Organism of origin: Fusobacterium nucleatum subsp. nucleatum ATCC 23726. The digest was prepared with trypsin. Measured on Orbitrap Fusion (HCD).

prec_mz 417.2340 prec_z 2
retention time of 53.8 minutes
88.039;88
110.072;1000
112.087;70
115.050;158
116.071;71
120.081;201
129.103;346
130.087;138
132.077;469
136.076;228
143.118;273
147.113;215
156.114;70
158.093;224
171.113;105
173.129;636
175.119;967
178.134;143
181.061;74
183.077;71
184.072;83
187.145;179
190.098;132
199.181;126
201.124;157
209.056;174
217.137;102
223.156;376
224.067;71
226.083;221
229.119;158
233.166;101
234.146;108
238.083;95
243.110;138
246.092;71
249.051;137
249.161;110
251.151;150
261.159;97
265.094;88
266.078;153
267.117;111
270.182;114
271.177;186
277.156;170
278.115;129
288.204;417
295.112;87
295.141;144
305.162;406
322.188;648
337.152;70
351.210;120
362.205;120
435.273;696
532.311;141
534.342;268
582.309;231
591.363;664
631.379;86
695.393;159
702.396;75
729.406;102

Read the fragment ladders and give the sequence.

The precursor has m/z 417.2340 and charge 2+, which gives a neutral mass of 832.453 Da.

y series, read from the C-terminus, beginning at water plus a proton (19.018):
y1 175.119: +156.101 = R
y2 322.188: +147.069 = F
y3 435.273: +113.085 = L/I
y4 534.342: +99.069 = V
y5 591.363: +57.021 = G
Spacing between the final y ion and MH+: 242.10 = possibly N + Q

Putting the steps together: <gap 242.10>GVLFR. This is not a full sequence. Mass does not tell L from I, so L stands for either.

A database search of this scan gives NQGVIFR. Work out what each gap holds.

The gap of 242.10 is NQ, calculated 242.102.
Calculated mass 832.456 Da; observed 832.453 Da.

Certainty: 0.99
Labelled peaks: y1+ 175.119, y2+ 322.188, y3+ 435.273, y4+ 534.342, y5+ 591.363, b2+ 243.110, y1-NH3+ 158.093, y2-NH3+ 305.162, y6-NH3+ 702.396, b2-NH3+ 226.083, int. GVI 270.182, imm. R-NH3 112.087, imm. F 120.081